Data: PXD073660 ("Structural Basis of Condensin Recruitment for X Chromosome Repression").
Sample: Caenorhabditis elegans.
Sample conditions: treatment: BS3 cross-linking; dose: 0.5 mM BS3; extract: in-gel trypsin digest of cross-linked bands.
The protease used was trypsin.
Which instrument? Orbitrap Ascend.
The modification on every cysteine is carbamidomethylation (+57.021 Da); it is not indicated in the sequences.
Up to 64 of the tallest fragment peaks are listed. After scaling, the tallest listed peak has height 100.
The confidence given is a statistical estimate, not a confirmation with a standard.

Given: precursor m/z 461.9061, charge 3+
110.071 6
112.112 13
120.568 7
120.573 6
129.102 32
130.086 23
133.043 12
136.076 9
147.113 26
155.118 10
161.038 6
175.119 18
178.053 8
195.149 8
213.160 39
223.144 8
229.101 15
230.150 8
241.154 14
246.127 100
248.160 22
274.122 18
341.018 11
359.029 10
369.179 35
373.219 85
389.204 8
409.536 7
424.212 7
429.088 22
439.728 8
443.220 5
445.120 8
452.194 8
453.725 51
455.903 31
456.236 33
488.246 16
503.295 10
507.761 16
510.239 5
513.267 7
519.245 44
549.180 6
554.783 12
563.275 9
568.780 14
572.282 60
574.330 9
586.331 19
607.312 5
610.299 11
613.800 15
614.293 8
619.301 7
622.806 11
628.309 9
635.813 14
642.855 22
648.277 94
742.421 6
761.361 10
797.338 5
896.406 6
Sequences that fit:
  [+26.0157]-LTENRHEMVTK (0.75)
  something unlisted (0.25)
Neutral mass: 1382.696 Da
Peak annotations:
immonium H	110.071
a1	112.112
y1-H2O	129.102
y1-NH3	130.086
y1	147.113
a2	213.160
b2-H2O	223.144
y2-H2O	230.150
b2	241.154
y2	248.160
b6++	389.204
b7++	453.725
precursor-H2O+++	455.903
precursor-NH3+++	456.236
y8++	507.761
b8-H2O++	510.239
b8++	519.245
y9-H2O++	563.275
b9++	568.780
y9++	572.282
y5	607.312
b10-H2O++	610.299
y10-H2O++	613.800
y10-NH3++	614.293
b10++	619.301
y10++	622.806